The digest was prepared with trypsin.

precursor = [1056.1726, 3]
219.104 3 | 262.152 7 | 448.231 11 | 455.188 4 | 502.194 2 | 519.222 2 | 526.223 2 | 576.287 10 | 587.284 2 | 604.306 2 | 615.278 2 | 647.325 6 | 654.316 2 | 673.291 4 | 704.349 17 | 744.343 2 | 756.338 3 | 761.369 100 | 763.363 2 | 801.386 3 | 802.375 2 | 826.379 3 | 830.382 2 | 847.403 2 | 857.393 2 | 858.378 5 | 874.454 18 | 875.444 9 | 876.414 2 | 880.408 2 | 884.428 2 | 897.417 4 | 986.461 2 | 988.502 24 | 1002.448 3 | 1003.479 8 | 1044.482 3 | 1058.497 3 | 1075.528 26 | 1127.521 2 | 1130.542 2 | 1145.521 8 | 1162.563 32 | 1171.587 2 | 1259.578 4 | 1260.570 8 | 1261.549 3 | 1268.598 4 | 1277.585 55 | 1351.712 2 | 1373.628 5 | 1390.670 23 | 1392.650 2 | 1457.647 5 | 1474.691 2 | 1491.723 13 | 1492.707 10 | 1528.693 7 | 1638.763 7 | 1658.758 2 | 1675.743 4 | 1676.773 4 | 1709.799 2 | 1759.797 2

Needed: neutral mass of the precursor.
A neutral mass of 3165.496 Da follows from (m/z − 1.00728) × 3.

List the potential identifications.
FAENGLGWKPAGGGDAFTLDSSNIGGAQWSR
Estimated confidence: near certain
Not ruled out: nothing close

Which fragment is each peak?
y2 262.152, y3 448.231, int(PAGGGD) 455.188, b5-17 502.194, b5 519.222, y4 576.287, b6-17 615.278, y5 647.325, y6 704.349, y7-17 744.343, b16-17(2+) 756.338, y7 761.369, b8-18 857.393, b8-17 858.378, y8 874.454, b18-17(2+) 880.408, b9-17 986.461, y9 988.502, y10-17 1058.497, y10 1075.528, y11-17 1145.521, y11 1162.563, b11 1171.587, y12-18 1259.578, b26(2+) 1260.570, b13-17 1268.598, y12 1277.585, y13-17 1373.628, y13 1390.670, y29(2+) 1474.691, y14 1491.723, b16 1528.693, y15 1638.763, b17-17 1658.758, y16 1709.799, b18-17 1759.797